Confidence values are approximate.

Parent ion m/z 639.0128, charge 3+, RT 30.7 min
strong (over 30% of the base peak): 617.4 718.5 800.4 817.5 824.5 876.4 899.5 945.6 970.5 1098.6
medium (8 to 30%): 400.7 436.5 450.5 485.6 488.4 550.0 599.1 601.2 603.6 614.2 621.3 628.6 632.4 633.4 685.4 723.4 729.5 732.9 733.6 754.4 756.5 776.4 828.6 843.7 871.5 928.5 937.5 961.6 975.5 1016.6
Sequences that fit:
#1 TQREVADVAQVTEVTIR (0.99)
Mods: none
Formula: C80H139N25O29
Theoretical neutral mass: 1914.0171 Da
Precursor error: -0.3 ppm
Explained intensity: 57%
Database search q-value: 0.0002
Observed mass: 1914.017 Da
Residues whose order the peaks leave open: T1-Q2, R3-V5, V14-R17
What each peak is: 450.5 is b8 2+, 488.4 is y4, 614.2 is b5, 617.4 is y5, 685.4 is b6, 718.5 is y6, 756.5 is y14-H2O 2+, 800.4 is b7, 817.5 is y7, 843.7 is y15 2+, 899.5 is b8, 928.5 is y8-NH3, 945.6 is y8, 970.5 is b9, 1016.6 is y9, 1098.6 is b10

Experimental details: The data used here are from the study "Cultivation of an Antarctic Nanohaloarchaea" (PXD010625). Sample conditions: run type: fraction series; organism: Candidatus Nanohaloarchaeum antarcticus with Halorubrum lacusprofundi (enrichment co-culture); material: cells (whole cell protein extract); extract: SDS-PAGE gel slice, in-gel trypsin digest; fraction: gel slice below 52 kDa. Digestion enzyme: trypsin. The data come from Orbitrap Fusion Lumos. Low-resolution MS/MS; allow 0.5 m/z on fragment masses.